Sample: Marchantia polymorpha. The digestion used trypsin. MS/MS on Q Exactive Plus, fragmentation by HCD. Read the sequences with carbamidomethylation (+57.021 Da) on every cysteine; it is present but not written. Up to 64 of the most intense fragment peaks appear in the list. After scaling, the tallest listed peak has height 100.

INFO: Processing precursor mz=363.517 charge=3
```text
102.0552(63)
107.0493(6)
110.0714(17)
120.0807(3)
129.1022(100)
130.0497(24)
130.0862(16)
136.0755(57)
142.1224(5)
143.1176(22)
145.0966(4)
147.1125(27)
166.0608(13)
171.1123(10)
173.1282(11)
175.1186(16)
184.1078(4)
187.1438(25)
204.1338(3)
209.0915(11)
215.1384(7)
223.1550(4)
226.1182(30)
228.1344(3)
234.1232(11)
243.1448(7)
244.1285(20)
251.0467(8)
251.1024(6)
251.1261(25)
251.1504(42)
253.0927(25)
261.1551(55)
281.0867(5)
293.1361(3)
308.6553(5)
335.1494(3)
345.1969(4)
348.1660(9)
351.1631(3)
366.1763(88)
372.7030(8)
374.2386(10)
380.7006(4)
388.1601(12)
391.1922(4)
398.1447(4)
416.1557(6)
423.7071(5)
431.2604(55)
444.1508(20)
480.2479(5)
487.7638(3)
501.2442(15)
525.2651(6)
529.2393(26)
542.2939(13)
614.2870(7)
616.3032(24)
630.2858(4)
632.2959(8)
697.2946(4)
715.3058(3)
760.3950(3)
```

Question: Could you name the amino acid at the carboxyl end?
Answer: Lysine, written K.

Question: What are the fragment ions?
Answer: y1-H2O at 129.1022 | b3 at 366.1763 | immonium E at 102.0552 | immonium Y at 136.0755 | y2 at 261.1551 | y4 at 431.2604 | b2 at 251.1504 | y1 at 147.1125 | b4 at 529.2393 | internal-HD at 253.0927 | internal-GL-CO at 143.1176 | y2-NH3 at 244.1285 | immonium H at 110.0714 | y1-NH3 at 130.0862 | a4 at 501.2442 | y5-H2O at 542.2939 | internal-GL at 171.1123 | y3 at 374.2386 | b3-H2O at 348.1660 | y2-H2O at 243.1448 | internal-HDY at 416.1557 | a2 at 223.1550 | b6-H2O at 697.2946 | internal-LN at 228.1344 | b6 at 715.3058

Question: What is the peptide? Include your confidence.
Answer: IHDYEGLNK
Certainty: 99%

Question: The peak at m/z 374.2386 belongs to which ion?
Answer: m/z 374.2386 = y3; the last 3 residues (LNK), charge 1+.

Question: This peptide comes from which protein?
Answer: Alcohol dehydrogenase 4 (Mp_4g17380, A0AAF6BAU6), residues 228 to 236.

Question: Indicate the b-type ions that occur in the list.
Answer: b2, b3, b4 and b6.

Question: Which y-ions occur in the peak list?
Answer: y1, y2, y3 and y4.